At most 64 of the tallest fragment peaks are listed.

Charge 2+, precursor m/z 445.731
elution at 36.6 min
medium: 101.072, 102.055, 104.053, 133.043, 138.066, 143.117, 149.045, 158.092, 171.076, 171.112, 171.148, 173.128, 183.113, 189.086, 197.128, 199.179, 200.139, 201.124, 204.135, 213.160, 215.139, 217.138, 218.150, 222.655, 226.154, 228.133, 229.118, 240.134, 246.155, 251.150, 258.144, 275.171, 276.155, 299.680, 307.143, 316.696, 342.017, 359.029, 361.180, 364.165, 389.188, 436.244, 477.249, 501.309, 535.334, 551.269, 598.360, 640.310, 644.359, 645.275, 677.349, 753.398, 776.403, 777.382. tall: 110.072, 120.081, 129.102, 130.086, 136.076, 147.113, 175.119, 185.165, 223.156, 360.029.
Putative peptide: HIYLGC(+57.02)K
Probability: 0.99
Theoretical neutral mass: 889.4480 Da
Backbone bonds with an ion: 6 of 6
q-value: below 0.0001
Protein's organism: Mus musculus
Order not fixed by the main ion series: none
Explained peaks:
mz,ion
147.113,y1
307.143,y2
364.165,y3
477.249,y4
640.310,y5
753.398,y6
251.150,b2
129.102,y1-18
130.086,y1-17
223.156,a2
110.072,H immonium
133.043,C(cam) immonium
136.076,Y immonium

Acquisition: Sample origin: Mus musculus. The sample: genotype: wild type; material: lung; extract: integral membrane fraction (carbonate-extracted); time: adult. The digest was prepared with trypsin.